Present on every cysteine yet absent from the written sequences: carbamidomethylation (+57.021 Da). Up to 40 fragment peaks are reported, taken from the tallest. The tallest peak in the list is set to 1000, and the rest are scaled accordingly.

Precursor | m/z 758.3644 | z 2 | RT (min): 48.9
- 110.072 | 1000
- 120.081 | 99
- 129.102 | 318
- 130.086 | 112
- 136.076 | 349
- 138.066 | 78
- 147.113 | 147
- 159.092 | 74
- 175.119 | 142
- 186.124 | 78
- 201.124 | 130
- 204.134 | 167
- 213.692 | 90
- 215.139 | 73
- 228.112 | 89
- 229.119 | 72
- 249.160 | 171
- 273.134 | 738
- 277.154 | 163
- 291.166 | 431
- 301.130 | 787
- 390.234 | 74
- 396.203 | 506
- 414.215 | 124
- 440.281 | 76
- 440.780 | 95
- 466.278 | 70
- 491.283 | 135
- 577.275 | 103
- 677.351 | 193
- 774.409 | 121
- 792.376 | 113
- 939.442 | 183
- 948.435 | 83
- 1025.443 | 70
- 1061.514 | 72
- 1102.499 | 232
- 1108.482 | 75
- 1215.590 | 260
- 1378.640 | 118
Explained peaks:
y1 +K: 147.113
y2 +G: 204.134
y3 +S: 291.166
y4 +V: 390.234
y5 +T: 491.283
y7 +GE: 677.351
y8 +D: 792.376
y9 +F: 939.442
y10 +Y: 1102.499
y11 +L: 1215.590
y12 +Y: 1378.640
b2 +HY: 301.130
b3 +L: 414.215
b4 +Y: 577.275
b8: 1025.443
y1-H2O: 129.102
y1-NH3: 130.086
y2-H2O: 186.124
b3-H2O: 396.203
b9-H2O: 1108.482
a2: 273.134
int TV: 201.124
int YL-CO: 249.160
int YL: 277.154
imm H: 110.072
imm F: 120.081
imm Y: 136.076
Likeliest peptide: HYLYFDGETVSGK - 90%
Chemical formula: C70H98N16O22
Precursor mass error: +6.7 ppm
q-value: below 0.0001
From protein: Uncharacterized protein (DPMN_011642, A0A9D4S078)
Protein's organism: Dreissena polymorpha
Measured neutral mass: 1514.714 Da

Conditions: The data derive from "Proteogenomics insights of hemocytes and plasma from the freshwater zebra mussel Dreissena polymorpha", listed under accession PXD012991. Sample species: Dreissena polymorpha. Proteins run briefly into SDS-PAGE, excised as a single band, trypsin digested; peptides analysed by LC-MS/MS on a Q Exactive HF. Proteolytic enzyme: trypsin.